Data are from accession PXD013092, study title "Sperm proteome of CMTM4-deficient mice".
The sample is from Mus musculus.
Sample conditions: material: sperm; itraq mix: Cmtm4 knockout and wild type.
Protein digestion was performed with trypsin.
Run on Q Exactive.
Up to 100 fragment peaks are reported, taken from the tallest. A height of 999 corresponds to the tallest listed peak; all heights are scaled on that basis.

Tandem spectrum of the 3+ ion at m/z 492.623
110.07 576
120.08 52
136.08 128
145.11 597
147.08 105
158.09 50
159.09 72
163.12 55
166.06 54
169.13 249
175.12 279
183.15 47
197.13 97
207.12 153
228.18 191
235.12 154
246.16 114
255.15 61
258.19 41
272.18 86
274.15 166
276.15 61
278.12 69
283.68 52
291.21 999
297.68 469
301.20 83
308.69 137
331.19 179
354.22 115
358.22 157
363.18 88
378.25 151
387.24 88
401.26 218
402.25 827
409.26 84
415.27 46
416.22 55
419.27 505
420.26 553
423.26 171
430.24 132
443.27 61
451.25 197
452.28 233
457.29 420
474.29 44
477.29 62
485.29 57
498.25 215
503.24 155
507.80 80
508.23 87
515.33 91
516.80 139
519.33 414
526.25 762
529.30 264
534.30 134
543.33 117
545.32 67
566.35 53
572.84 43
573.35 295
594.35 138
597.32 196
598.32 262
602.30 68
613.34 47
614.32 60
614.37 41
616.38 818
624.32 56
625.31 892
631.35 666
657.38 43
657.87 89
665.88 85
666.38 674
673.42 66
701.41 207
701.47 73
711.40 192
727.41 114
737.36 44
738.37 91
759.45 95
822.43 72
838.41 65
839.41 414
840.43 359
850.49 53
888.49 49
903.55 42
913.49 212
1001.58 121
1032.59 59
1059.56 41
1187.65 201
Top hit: (+144.10)-WLEK(+144.10)PDQK(+144.10) (almost certain, 99%)
Calculated monoisotopic mass: 1474.8509 Da | Cleavages seen: 7 of 7 | Source protein: Patched domain-containing protein 3 (Ptchd3, Q0EEE2) | Protein positions: 507-514 | Taxon: Mus musculus | Observed mass: 1474.847 Da | Residues the ladder does not order: none
Interpreted peaks: 291.21 is y1, 402.25 is y2-NH3, 631.35 is y4, 145.11 is intact tag, 419.27 is y2, 573.35 is y7(2+), 529.30 is b6(2+), 452.28 is y5(2+), 401.26 is y2-H2O, 331.19 is b1, 423.26 is b4(2+), 516.80 is y6(2+), 534.30 is y3, 515.33 is internal LEK(+144.10), 507.80 is y6-H2O(2+), 159.09 is W immonium, 545.32 is a3, 443.27 is y5-H2O(2+), 1032.59 is y6, 485.29 is internal K(+144.10)PD, 613.34 is y4-H2O, 903.55 is y5